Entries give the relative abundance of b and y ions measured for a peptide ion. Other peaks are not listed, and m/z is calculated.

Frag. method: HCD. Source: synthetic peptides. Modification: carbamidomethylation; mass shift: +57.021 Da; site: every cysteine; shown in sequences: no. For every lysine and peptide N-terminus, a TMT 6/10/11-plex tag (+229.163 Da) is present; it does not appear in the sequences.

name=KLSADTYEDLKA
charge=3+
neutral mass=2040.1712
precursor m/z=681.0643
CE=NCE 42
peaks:
294.218,19 = b1++;
350.760,11 = b2++;
394.276,24 = b3++;
429.794,7 = b4++;
447.313,29 = y2;
487.308,100 = b5++;
537.832,17 = b6++;
560.397,32 = y3;
587.428,14 = b1;
619.363,5 = b7++;
675.424,14 = y4;
683.885,6 = b8++;
700.512,4 = b2;
741.398,18 = b9++;
787.544,3 = b3;
804.466,9 = y5;
858.581,1 = b4;
967.530,4 = y6;
973.608,14 = b5;
1068.578,5 = y7;
1074.656,2 = b6;
1183.604,2 = y8;
1237.719,1 = b7;
1254.641,1 = y9;
1366.762,1 = b8;
1454.758,1 = y11;
1481.789,3 = b9
END

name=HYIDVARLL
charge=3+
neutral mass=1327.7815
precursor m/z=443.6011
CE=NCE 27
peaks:
132.102,2 = y1;
184.118,5 = b1++;
245.186,1 = y2;
265.650,23 = b2++;
286.200,3 = y5++;
322.192,11 = b3++;
367.229,79 = b1;
379.705,52 = b4++;
400.255,2 = y7++;
401.287,4 = y3;
429.240,3 = b5++;
472.324,36 = y4;
530.292,76 = b2;
542.809,2 = b7++;
571.393,32 = y5;
599.351,2 = b8++;
643.377,4 = b3;
686.420,100 = y6;
758.403,9 = b4;
799.504,10 = y7
END

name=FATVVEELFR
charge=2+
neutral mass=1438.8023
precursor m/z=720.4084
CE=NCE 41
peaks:
175.119,100 = y1;
322.187,17 = y2;
377.239,57 = b1;
435.271,48 = y3;
446.250,2 = y7++;
448.276,38 = b2;
549.323,69 = b3;
564.314,44 = y4;
648.392,96 = b4;
693.357,11 = y5;
747.460,57 = b5;
792.425,15 = y6;
876.503,57 = b6;
891.493,13 = y7;
992.541,20 = y8;
1005.545,48 = b7;
1063.578,35 = y9;
1118.630,6 = b8
END

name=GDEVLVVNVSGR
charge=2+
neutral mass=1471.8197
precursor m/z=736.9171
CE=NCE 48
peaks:
175.119,45 = y1;
232.140,12 = y2;
287.192,12 = b1;
319.172,14 = y3;
402.219,72 = b2;
418.241,9 = y4;
531.261,100 = b3;
630.330,86 = b4;
730.421,3 = y7;
743.414,63 = b5;
842.482,16 = b6;
843.505,6 = y8;
941.551,2 = b7;
942.573,3 = y9;
1055.593,1 = b8;
1071.616,3 = y10
END

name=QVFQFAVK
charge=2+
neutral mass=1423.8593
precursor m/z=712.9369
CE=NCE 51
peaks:
358.229,100 = b1;
376.276,17 = y1;
457.297,32 = b2;
475.344,6 = y2;
546.381,4 = y3;
604.366,16 = b3;
693.450,2 = y4;
732.424,8 = b4;
879.493,1 = b5
END